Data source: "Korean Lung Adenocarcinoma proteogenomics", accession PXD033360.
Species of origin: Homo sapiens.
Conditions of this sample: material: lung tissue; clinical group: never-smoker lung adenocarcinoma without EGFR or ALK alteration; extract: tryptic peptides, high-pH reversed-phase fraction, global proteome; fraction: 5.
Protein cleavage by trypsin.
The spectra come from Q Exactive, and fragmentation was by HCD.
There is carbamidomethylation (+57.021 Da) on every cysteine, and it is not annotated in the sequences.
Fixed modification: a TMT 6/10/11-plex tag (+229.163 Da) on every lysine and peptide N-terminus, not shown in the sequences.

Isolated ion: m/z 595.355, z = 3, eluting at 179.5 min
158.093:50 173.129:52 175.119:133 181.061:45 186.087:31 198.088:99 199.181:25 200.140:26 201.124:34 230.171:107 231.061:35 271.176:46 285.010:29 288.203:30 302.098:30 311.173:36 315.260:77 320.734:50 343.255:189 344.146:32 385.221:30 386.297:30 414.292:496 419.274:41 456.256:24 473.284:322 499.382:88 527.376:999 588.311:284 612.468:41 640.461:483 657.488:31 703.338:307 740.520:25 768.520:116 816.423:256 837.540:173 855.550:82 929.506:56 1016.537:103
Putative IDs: {"IALLQSLLDDANLR": "secure, 99%"}
Modified residues: only the fixed ones
Backbone bonds with an ion: 12 of 13
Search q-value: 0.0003
From protein: Protein Hook homolog 3 (HOOK3, Q86VS8)
Species: Homo sapiens
Residues whose order the peaks leave open: A11-N12
Fragment assignments: 527.376 [b3], 414.292 [b2], 640.461 [b4], 473.284 [y4], 703.338 [y6], 588.311 [y5], 816.423 [y7], 343.255 [b1], 837.540 [b6-H2O], 175.119 [y1], 768.520 [b5], 230.171 [intact tag], 1016.537 [y9], 499.382 [a3], 855.550 [b6], 315.260 [a1], 929.506 [y8], 173.129 [SL-CO internal], 158.093 [y1-NH3], 271.176 [y2-NH3], 612.468 [a4], 231.061 [DD internal], 201.124 [SL internal], 344.146 [LDD internal], 186.087 [AN internal], 386.297 [a2], 385.221 [y3-NH3], 288.203 [y2], 302.098 [DDA internal], 740.520 [a5], 456.256 [y4-NH3]